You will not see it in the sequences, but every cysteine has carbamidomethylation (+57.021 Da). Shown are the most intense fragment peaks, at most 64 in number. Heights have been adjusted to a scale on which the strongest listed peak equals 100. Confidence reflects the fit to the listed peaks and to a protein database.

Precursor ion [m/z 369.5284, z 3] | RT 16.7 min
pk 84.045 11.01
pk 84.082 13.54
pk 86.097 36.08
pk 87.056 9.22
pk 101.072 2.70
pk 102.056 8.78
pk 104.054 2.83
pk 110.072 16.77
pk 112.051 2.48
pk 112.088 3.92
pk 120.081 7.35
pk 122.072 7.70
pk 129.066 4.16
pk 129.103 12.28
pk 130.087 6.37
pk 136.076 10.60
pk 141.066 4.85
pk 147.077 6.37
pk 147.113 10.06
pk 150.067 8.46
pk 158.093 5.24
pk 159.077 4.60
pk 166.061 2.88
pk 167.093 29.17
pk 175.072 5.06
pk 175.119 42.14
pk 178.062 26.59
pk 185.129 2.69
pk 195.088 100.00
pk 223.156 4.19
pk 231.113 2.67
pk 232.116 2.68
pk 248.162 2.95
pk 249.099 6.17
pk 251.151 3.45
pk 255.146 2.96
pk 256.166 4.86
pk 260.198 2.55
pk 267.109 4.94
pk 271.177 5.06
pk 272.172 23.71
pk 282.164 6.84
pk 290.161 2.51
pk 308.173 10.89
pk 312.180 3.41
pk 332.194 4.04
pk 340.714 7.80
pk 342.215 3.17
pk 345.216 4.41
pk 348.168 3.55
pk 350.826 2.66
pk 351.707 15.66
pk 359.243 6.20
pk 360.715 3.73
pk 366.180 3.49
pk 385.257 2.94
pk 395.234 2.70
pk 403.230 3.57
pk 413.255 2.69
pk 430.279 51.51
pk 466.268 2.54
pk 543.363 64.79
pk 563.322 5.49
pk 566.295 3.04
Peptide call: EHVQNNLPR
Posterior probability: 95%
Next best: none
Mass error: +0.5 ppm | Bonds covered: 5 of 8 | Protein: Pre-mRNA-processing factor 39 (PRPF39, Q86UA1) | Protein positions: 249-257 | Neutral mass: 1105.563 Da
Assignments: 175.12: y1 +R, 272.17: y2 +P, 385.26: y3 +L, 267.11: b2 +EH, 366.18: b3 +V, 158.09: y1-NH3, 255.15: y2-NH3, 249.10: b2-H2O, 348.17: b3-H2O, 102.06: a1, 84.05: imm E-H2O, 86.10: imm L/I, 87.06: imm N, 101.07: imm Q, 110.07: imm H, 112.09: imm R-NH3

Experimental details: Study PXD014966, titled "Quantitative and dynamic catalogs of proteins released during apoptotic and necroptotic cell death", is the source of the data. In terms of species, the sample is from Homo sapiens. Sample conditions: time: 1 h; method: label-free. Digestion of the proteins employed trypsin. The method of fragmentation was HCD.